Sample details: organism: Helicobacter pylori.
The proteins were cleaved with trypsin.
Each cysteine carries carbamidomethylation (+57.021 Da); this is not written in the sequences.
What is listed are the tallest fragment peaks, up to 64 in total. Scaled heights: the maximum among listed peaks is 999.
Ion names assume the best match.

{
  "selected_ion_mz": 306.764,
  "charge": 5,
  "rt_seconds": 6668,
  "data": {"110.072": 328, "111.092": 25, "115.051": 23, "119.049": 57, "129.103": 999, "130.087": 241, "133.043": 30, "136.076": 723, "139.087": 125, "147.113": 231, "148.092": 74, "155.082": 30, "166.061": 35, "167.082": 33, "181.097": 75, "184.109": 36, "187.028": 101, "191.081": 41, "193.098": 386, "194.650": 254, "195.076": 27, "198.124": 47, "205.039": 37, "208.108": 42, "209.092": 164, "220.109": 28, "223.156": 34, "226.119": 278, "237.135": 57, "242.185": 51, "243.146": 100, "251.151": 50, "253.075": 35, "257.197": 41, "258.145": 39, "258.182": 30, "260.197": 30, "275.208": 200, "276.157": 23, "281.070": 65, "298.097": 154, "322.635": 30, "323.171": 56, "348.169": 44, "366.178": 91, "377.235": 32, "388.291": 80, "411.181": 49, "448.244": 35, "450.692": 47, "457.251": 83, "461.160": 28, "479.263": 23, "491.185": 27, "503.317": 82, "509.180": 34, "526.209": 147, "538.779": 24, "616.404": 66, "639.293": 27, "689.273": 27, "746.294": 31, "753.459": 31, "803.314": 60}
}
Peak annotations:
110.072 → imm H
115.051 → GG internal
129.103 → y1-H2O
130.087 → y1-NH3
133.043 → imm C(cam)
136.076 → imm Y
147.113 → y1
155.082 → PG internal
194.650 → y3^2+
223.156 → HI-CO internal
226.119 → b2-NH3
242.185 → LK internal
243.146 → b2
251.151 → HI internal
257.197 → y2-H2O
258.182 → y2-NH3
275.208 → y2
298.097 → CH internal
323.171 → b3-NH3
366.178 → HID internal
377.235 → y6^2+
388.291 → y3
411.181 → CHI internal
448.244 → y7-H2O^2+
457.251 → y7^2+
461.160 → YCH internal
479.263 → HIDL internal
503.317 → y4
526.209 → CHID internal
538.779 → y8^2+
616.404 → y5
753.459 → y6
Candidate sequences:
#1 KNPGGYCHIDLKK (confidence 0.99)
Intensity explained: 71%
Cleavages seen: 9 of 12
Order not shown by the fragments: K1-N2, P3-G5